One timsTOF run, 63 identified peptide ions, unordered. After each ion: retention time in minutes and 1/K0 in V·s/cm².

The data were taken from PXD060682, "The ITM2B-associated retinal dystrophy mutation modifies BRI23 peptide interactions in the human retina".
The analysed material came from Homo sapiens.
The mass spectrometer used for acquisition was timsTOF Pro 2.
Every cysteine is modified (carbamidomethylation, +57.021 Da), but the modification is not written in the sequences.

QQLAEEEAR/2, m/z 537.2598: 7.8 min, 1/K0 0.893
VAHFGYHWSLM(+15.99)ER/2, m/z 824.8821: 23.9 min, 1/K0 1.109
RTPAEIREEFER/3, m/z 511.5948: 15.7 min, 1/K0 0.828
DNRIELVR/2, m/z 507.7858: 15.2 min, 1/K0 0.865
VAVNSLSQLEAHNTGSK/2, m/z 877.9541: 20.8 min, 1/K0 1.167
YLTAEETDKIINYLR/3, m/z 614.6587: 36.9 min, 1/K0 0.892
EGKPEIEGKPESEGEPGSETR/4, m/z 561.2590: 8.6 min, 1/K0 0.869
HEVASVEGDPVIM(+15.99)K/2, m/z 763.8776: 18.2 min, 1/K0 1.053
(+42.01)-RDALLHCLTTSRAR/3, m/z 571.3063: 22.6 min, 1/K0 0.856
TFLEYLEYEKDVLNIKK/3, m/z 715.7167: 39.5 min, 1/K0 0.921
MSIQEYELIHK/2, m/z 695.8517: 25.1 min, 1/K0 1.009
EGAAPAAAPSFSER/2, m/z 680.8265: 15.9 min, 1/K0 0.957
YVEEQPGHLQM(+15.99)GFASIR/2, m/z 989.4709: 29.5 min, 1/K0 1.170
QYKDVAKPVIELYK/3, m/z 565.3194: 23.0 min, 1/K0 0.941
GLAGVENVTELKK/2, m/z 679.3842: 20.1 min, 1/K0 1.001
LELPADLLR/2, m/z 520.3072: 37.0 min, 1/K0 0.859
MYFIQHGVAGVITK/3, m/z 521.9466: 29.3 min, 1/K0 0.823
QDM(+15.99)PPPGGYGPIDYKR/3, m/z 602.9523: 18.1 min, 1/K0 0.939
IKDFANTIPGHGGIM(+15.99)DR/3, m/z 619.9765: 22.6 min, 1/K0 0.875
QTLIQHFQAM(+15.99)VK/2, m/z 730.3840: 33.8 min, 1/K0 1.057
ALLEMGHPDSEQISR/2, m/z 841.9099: 20.4 min, 1/K0 1.114
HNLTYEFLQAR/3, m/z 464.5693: 27.6 min, 1/K0 0.786
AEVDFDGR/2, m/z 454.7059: 13.1 min, 1/K0 0.795
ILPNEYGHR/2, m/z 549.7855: 10.8 min, 1/K0 0.890
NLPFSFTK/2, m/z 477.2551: 32.0 min, 1/K0 0.815
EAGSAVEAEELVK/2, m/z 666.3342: 21.1 min, 1/K0 0.974
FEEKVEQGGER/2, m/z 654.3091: 7.6 min, 1/K0 0.972
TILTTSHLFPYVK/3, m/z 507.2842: 33.4 min, 1/K0 0.851
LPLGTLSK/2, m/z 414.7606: 19.8 min, 1/K0 0.773
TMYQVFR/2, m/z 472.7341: 22.4 min, 1/K0 0.817
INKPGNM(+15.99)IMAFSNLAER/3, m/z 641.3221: 30.5 min, 1/K0 0.858
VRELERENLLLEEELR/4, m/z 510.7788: 29.7 min, 1/K0 0.813
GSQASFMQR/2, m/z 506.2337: 12.3 min, 1/K0 0.830
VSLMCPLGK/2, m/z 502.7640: 20.2 min, 1/K0 0.815
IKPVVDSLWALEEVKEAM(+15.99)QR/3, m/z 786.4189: 38.3 min, 1/K0 1.054
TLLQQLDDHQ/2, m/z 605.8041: 26.8 min, 1/K0 0.944
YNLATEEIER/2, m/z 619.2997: 20.2 min, 1/K0 0.925
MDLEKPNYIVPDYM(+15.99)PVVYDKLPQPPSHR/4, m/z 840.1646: 36.8 min, 1/K0 1.023
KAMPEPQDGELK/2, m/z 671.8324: 10.6 min, 1/K0 0.989
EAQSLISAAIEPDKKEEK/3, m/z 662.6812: 21.5 min, 1/K0 0.924
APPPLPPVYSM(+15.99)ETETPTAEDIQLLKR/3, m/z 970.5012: 38.3 min, 1/K0 1.162
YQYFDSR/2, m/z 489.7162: 15.5 min, 1/K0 0.845
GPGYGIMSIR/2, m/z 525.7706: 26.8 min, 1/K0 0.872
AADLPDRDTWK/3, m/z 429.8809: 15.3 min, 1/K0 0.753
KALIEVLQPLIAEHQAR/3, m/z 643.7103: 36.6 min, 1/K0 0.952
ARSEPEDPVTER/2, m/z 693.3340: 8.5 min, 1/K0 0.951
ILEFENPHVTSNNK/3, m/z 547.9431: 20.3 min, 1/K0 0.868
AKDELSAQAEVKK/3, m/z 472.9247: 7.6 min, 1/K0 0.776
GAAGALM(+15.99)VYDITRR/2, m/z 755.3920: 24.9 min, 1/K0 1.067
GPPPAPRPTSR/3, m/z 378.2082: 7.1 min, 1/K0 0.764
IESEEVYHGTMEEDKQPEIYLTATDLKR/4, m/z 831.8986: 28.7 min, 1/K0 1.047
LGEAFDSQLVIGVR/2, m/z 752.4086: 35.0 min, 1/K0 1.035
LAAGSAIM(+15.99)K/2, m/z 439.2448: 9.1 min, 1/K0 0.775
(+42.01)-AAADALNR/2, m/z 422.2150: 9.4 min, 1/K0 0.762
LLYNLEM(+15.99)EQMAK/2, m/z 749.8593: 32.8 min, 1/K0 1.047
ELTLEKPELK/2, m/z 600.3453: 19.7 min, 1/K0 0.949
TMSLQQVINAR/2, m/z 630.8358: 31.2 min, 1/K0 0.955
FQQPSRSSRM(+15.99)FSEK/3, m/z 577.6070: 23.2 min, 1/K0 0.825
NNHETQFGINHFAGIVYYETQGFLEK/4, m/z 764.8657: 42.0 min, 1/K0 0.988
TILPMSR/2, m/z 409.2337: 18.5 min, 1/K0 0.763
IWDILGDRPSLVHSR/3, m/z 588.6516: 32.3 min, 1/K0 0.887
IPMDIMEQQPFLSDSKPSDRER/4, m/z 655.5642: 32.3 min, 1/K0 0.899
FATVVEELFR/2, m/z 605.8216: 40.8 min, 1/K0 0.884